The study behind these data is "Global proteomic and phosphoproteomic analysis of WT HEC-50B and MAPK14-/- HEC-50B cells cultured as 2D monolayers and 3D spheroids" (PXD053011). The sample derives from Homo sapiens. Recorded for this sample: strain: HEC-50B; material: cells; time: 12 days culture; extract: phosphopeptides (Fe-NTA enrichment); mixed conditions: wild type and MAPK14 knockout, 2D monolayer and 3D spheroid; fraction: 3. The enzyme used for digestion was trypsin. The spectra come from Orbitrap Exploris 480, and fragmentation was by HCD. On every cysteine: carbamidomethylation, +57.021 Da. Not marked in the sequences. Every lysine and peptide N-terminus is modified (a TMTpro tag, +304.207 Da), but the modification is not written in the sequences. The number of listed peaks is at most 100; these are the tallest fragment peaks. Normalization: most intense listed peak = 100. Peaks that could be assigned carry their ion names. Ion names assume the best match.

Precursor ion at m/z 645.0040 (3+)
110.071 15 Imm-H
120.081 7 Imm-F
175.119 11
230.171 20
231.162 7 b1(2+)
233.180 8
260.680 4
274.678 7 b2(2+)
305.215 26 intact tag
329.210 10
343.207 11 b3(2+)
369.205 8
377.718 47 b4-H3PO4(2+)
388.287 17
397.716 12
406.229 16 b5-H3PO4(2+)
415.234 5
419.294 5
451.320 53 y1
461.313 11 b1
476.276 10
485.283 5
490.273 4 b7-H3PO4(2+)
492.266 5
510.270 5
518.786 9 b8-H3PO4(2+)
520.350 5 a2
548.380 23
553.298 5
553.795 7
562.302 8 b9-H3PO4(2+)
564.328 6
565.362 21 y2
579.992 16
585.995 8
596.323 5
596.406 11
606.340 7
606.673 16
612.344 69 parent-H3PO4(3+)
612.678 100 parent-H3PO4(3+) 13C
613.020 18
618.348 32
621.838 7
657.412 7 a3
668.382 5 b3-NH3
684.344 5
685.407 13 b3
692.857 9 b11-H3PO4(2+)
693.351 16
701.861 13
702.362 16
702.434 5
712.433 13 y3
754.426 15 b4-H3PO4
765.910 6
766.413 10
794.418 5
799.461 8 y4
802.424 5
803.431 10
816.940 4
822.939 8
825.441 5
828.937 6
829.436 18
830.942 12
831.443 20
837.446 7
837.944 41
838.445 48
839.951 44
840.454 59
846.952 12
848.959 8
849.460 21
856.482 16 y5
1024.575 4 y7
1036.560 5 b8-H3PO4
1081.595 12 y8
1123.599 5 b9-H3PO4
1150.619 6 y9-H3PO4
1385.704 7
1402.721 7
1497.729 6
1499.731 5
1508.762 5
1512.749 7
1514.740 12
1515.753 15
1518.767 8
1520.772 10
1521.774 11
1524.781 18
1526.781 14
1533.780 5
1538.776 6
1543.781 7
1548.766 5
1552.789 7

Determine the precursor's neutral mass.
Neutral mass: 1931.990 Da; formula: (m/z − 1.00728) × 3.

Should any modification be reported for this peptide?
Yes, namely phosphorylation on S4.

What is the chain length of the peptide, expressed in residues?
12 residues long.

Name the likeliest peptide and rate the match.
  RSHS(ph)GPAGSFNK 0.99